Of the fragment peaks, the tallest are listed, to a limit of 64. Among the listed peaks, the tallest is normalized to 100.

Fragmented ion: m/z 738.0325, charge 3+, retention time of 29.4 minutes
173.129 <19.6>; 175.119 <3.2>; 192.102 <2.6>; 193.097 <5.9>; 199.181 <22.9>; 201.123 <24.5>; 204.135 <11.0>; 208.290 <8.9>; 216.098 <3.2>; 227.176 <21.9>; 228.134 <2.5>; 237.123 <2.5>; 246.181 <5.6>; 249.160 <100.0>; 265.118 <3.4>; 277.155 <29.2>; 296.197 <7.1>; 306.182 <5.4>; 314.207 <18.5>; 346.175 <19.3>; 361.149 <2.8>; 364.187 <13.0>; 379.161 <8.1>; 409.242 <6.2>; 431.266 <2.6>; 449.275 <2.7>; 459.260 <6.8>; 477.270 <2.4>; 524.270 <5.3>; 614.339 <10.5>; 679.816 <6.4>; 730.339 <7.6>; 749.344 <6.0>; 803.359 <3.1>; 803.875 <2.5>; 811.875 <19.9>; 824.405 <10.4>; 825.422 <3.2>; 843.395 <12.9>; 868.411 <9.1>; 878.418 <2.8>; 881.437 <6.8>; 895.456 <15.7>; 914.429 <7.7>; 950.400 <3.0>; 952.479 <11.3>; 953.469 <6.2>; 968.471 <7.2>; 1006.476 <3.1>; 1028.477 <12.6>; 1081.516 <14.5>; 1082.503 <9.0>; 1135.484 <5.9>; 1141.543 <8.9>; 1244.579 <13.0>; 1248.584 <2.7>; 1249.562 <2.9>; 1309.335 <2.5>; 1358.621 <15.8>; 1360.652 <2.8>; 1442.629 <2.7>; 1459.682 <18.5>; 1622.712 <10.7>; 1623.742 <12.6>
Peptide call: YISLIYTNYEAGK(cam)DDYVK (45%); else YISLIYTNYEAGKD(cam)DYVK (25%); else none of these (30%)
Too few site-determining ions to place the modification firmly.
Neutral mass: 2211.076 Da
Peak assignments under the best match: 173.129 = internal-IS-CO, 199.181 = internal-LI-CO, 201.123 = internal-IS, 216.098 = internal-TN, 227.176 = internal-LI, 237.123 = internal-YT-CO, 246.181 = y2, 249.160 = a2, 265.118 = internal-YT, 277.155 = b2, 296.197 = internal-ISL-H2O, 314.207 = internal-ISL, 346.175 = b3-H2O, 361.149 = internal-YTN-H2O, 364.187 = b3, 379.161 = internal-YTN, 409.242 = y3, 449.275 = a4, 459.260 = b4-H2O, 477.270 = b4, 524.270 = y4, 679.816 = y11++, 730.339 = y12++, 803.359 = y13-NH3++, 811.875 = y13++, 868.411 = y14++, 881.437 = y7, 952.479 = y8, 968.471 = y16++, 1081.516 = y9, 1244.579 = y10, 1358.621 = y11, 1459.682 = y12

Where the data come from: The sample originates from Homo sapiens. Experimental condition: material: cell lysate GST pull-down; extract: GST affinity purification, tryptic peptides. Protein cleavage by trypsin. The mass spectrometer used was Q Exactive, with HCD as the fragmentation method.